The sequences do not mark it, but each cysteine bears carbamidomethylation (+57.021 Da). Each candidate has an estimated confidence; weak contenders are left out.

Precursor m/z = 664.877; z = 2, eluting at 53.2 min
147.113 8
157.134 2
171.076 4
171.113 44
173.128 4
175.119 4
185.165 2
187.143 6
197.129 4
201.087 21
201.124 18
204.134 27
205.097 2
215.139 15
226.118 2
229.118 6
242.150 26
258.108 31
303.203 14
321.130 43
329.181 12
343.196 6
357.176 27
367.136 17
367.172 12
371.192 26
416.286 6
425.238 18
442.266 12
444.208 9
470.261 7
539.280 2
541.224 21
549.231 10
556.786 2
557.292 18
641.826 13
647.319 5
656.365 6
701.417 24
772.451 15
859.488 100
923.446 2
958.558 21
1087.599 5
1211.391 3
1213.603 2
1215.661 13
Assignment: IGAEVSAGDILVGK
Estimated confidence: 99%
Not ruled out: none
PTMs: none; Monoisotopic mass: 1327.7347 Da; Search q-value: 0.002
Annotated peaks:
147.11,y(1)
171.11,b(2)
201.09,int(AE)
201.12,int(EV-CO)
204.13,y(2)
229.12,int(EV)
242.15,b(3)
258.11,int(GAE)
303.20,y(3)
343.20,a(4)
357.18,int(GAEV)
371.19,b(4)
416.29,y(4)
442.27,a(5)
470.26,b(5)
539.28,b(6)-H2O
557.29,b(6)
656.37,precursor-NH3++
701.42,y(7)
772.45,y(8)
859.49,y(9)
958.56,y(10)
1087.60,y(11)
1215.66,y(13)

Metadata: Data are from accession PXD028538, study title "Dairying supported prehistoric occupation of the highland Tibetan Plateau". Sample details: extract: SP3 protein extraction, tryptic peptides. The protease used was trypsin. Acquired on Q Exactive.